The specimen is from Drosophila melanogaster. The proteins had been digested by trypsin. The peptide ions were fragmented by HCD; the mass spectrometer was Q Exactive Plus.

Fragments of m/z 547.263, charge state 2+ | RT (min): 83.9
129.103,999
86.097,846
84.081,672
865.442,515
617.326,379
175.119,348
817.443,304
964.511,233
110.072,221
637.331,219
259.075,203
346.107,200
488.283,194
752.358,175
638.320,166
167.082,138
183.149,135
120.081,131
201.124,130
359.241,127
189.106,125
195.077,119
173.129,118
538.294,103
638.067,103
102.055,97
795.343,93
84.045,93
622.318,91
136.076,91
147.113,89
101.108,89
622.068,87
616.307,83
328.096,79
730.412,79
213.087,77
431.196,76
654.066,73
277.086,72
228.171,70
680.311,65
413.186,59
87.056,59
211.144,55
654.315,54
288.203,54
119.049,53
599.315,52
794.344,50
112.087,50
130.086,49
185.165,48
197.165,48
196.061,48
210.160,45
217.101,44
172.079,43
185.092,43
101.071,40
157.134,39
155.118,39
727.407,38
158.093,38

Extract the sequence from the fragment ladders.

In neutral form, the 2+ precursor at m/z 547.263 has a mass of 1092.511 Da.

For the y series, read from the C-terminus and start from water plus a proton (19.018):
y1 175.119: +156.101 = R
y2 288.203: +113.084 = L/I
y3 359.241: +71.038 = A
y4 488.283: +129.042 = E
y5 617.326: +129.043 = E
y6 730.412: +113.086 = L/I
y7 817.443: +87.031 = S
Last y -> MH+ (whole peptide): 276.08 = possibly E + M(+15.99)

Sequence with mass gaps: <276.08>SLEEALR. L = Leu or Ile.

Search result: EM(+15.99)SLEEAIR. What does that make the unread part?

276.08: EM(+15.99), 276.078 by calculation
The peptide's calculated mass is 1092.512 Da.

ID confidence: 99%
Peak assignments: 84.045 [immonium E-H2O] | 86.097 [immonium L/I] | 102.055 [a1] | 112.087 [immonium R-NH3] | 158.093 [y1-NH3] | 175.119 [y1] | 213.087 [b2-CH4SO] | 259.075 [b2-H2O] | 277.086 [b2] | 288.203 [y2] | 346.107 [b3-H2O] | 359.241 [y3] | 488.283 [y4] | 599.315 [y5-H2O] | 617.326 [y5] | 730.412 [y6] | 817.443 [y7]
Apparently also in the isolation window: KVLDSFVER, charge 2, m/z 546.81; its peaks: 228.171 [b2] | 637.331 [y5] | 752.358 [y6] | 865.442 [y7] | 964.511 [y8]